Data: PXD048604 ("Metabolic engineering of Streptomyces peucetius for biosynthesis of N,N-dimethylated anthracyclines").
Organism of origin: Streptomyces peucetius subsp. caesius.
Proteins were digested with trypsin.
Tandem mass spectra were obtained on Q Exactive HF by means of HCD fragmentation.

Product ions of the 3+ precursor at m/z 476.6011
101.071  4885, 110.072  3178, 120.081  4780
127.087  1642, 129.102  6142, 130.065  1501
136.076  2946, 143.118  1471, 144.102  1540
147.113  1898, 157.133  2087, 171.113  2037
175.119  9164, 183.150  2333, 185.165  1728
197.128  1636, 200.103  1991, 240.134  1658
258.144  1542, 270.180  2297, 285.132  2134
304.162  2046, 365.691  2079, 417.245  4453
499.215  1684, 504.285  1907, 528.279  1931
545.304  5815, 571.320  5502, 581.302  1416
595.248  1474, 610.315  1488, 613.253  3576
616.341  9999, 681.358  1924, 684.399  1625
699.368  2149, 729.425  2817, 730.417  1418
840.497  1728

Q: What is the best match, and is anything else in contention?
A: EKALDAALAQIER, 99%

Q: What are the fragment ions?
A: y5+ = 616.34, y1+ = 175.12, y4+ = 545.30, immonium Q = 101.07, y3+ = 417.25, y6+ = 729.43, b7+ = 699.37, y2+ = 304.16, y4-NH3+ = 528.28, b7-H2O+ = 681.36, b2-H2O+ = 240.13, b2+ = 258.14, b6-H2O+ = 610.32
Likely interfering peptide: IGVLPEGLR/2 at m/z 477.29, with b2+ = 171.11, b3+ = 270.18, y5+ = 571.32, y6+ = 684.40, y8+ = 840.50